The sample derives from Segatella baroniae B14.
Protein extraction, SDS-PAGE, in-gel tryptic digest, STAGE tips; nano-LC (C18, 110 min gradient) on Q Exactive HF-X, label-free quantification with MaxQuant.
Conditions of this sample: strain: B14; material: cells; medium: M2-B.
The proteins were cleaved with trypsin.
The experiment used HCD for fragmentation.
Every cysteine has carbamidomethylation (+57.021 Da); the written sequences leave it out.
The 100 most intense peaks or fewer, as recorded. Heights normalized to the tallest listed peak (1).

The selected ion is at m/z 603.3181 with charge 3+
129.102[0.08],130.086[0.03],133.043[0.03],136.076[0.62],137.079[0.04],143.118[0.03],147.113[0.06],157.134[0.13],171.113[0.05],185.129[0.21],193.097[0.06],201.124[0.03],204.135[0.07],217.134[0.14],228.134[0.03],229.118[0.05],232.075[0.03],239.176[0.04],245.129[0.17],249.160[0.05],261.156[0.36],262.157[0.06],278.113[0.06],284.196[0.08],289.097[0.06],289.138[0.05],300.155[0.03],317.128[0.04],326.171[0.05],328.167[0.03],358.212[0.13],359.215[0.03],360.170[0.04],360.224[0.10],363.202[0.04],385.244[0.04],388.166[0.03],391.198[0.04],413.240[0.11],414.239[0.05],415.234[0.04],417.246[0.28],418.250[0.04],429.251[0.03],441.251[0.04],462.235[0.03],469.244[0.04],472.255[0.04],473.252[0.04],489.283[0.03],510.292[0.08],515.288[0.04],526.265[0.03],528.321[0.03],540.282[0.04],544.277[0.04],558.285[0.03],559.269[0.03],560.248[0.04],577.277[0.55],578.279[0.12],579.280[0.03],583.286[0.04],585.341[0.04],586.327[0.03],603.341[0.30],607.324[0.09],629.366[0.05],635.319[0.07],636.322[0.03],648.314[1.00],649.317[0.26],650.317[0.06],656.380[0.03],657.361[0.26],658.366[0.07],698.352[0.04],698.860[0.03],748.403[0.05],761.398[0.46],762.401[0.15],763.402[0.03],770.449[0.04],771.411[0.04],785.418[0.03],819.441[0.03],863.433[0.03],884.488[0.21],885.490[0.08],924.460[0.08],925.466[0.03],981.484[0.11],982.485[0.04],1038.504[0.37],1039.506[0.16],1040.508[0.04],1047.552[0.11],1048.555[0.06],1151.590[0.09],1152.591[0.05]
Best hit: IAVEPFLGGYLACGVGGK (prob. 99%)
Chemical formula: C83H130N20O23S
Precursor error: -0.8 ppm
Explained intensity: 85%
Backbone bonds with an ion: 16 of 17
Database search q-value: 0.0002
Protein: Outer membrane protein beta-barrel domain-containing protein (PBR_0546, D8DZT1)
Protein positions: 146-163
Precursor neutral mass: 1806.932 Da
Order not shown by the fragments: I1-A2
Peaks accounted for:
648.31  y7
136.08  immonium Y
577.28  y6
761.40  y8
1038.50  y11
261.16  y3
417.25  y5
657.36  b6
649.32  y7 isotope
884.49  b9
185.13  b2
245.13  int. PF
1039.51  y11 isotope
762.40  y8 isotope
217.13  int. PF-CO
358.21  int. PFL
157.13  a2
578.28  y6 isotope
1047.55  b10
981.48  y10
413.24  b4
360.22  y4
1151.59  y12
924.46  y9
284.20  b3
510.29  b5
885.49  b9 isotope
129.10  y1-H2O
658.37  b6 isotope
204.14  y2
635.32  int. PFLGGY
278.11  int. GGY
650.32  y7 2nd isotope
262.16  y3 isotope
1048.56  b10 isotope
289.10  int. ACG
147.11  y1
1152.59  y12 isotope
414.24  b4 isotope
229.12  int. VE
326.17  int. VEP
629.37  a6
289.14  y6++
171.11  int. AV
137.08  immonium Y isotope
317.13  int. CGV
982.49  y10 isotope
418.25  y5 isotope
415.23  int. PFLG
560.25  y6-NH3
1040.51  y11 2nd isotope
698.35  y14++
391.20  int. LGGY
385.24  a4
472.26  int. PFLGG
770.45  b7
232.08  int. AC
143.12  int. AV-CO
763.40  y8 2nd isotope
300.16  int. AVE
130.09  y1-NH3
698.86  y14++ isotope
925.47  y9 isotope
388.17  int. ACGV
133.04  immonium C(cam)
636.32  int. PFLGGY isotope
228.13  int. LGG
579.28  y6 2nd isotope
201.12  int. VE-CO
359.22  int. PFL isotope